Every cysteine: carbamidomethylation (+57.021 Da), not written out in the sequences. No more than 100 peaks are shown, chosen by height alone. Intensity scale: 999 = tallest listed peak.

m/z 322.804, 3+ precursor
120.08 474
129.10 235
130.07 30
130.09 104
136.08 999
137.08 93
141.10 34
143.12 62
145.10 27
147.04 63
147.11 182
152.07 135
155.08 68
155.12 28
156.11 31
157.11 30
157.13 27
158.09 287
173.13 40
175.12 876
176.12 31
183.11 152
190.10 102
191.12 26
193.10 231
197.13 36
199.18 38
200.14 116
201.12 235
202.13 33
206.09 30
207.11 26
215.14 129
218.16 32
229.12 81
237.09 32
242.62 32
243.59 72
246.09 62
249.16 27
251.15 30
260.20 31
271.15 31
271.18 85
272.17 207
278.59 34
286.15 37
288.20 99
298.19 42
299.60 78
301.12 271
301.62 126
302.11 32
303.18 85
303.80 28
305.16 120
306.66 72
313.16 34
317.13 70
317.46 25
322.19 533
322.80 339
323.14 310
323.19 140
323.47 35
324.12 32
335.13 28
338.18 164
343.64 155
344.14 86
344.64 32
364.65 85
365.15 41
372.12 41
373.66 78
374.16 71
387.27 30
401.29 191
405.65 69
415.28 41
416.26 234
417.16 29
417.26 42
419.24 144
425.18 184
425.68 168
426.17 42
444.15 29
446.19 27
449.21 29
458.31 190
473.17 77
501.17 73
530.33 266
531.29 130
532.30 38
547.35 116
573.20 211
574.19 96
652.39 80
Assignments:
129.10 → y1-H2O
130.09 → y1-NH3
147.11 → y1
200.14 → y2-H2O
201.12 → y2-NH3
202.13 → y2-NH3 M+1
302.11 → b2
317.13 → prec-NH3+++
322.80 → prec+++
323.14 → prec+++ M+1
323.47 → prec+++ M+2
473.17 → b4
Sequences that fit: {"WDGNEM(+15.99)AK": "fairly confident, 85%"}
Modifications: oxidation on M6
Intensity explained: 15%
Bonds covered: 3 of 7
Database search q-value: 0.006
Taxon: Mus musculus
Measured neutral mass: 965.390 Da
Order not shown by the fragments: W1-D2, G3-N4, E5-A7

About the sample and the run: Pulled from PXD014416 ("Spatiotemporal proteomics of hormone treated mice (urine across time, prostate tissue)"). The specimen is from Mus musculus. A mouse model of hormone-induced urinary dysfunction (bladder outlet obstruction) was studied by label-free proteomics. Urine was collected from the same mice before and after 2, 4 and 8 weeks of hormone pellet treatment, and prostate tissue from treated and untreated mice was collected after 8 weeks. Sample details: material: prostate; treatment: untreated; time: 8 weeks. Enzyme: trypsin. Fragmentation: HCD; instrument: Q Exactive.